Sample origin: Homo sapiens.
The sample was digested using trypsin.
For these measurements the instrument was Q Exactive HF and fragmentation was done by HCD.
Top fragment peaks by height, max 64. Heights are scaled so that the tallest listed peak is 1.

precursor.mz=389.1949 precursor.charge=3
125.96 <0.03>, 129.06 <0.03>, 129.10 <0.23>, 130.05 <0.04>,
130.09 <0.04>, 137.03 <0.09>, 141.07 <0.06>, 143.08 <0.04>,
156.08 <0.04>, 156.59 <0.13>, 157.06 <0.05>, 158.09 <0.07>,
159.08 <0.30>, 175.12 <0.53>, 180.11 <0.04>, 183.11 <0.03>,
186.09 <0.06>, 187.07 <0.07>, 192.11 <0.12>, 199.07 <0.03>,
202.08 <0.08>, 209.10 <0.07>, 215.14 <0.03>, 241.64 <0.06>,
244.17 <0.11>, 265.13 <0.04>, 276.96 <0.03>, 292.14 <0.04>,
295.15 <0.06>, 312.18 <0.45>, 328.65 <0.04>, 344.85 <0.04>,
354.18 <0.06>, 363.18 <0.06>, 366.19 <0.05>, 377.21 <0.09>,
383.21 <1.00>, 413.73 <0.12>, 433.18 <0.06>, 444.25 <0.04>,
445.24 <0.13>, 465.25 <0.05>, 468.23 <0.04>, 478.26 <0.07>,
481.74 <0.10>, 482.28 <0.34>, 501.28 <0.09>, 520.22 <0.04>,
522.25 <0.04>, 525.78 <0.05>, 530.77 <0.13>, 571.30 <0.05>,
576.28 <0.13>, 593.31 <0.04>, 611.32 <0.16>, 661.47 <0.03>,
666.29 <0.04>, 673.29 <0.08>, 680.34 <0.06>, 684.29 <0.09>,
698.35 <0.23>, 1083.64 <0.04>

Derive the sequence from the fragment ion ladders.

Precursor m/z 389.1949 at 3+ works out to 1164.563 Da neutral mass.

From a start of water plus a proton (19.018), the y ions read from the C-terminal end:
y1 175.12: +156.10 = R
y2 312.18: +137.06 = H
y3 383.21: +71.03 = A
y4 482.28: +99.07 = V
y5 611.32: +129.04 = E
y6 698.35: +87.03 = S
What remains between the final y ion and the whole peptide (MH+)? 467.22 = a gap of unknown composition

Beginning at a proton (1.007), read the b ions from the N-terminus:
b(n) 187.07: +186.06 = tentatively W, or A + D, or E + G, order unknown
b(n) 684.29: +497.22 = a gap of unknown composition

Between the cleavages of b 187.07 and y 698.35, by the precursor mass: 281.16 = a gap of unknown composition

So far the sequence reads (186.06 Da)(281.16 Da)SEVAHR, with masses in place of the unread parts.

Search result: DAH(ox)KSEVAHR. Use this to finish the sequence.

186.06 = DA (calculated 186.064)
281.16 = H(ox)K (calculated 281.149)
The peptide's calculated mass is 1164.564 Da.

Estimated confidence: good
Identified fragments: {"383.21": "y3", "175.12": "y1", "312.18": "y2", "482.28": "y4", "159.08": "a2", "698.35": "y6", "611.32": "y5", "156.59": "y2++", "192.11": "y3++", "413.73": "y7++", "481.74": "y8-NH3++", "684.29": "b6", "187.07": "b2", "209.10": "int. AH", "158.09": "y1-NH3", "680.34": "y6-H2O", "241.64": "y4++", "295.15": "y2-NH3", "366.19": "y3-NH3", "525.78": "y9++", "465.25": "y4-NH3", "593.31": "y5-H2O", "666.29": "b6-H2O"}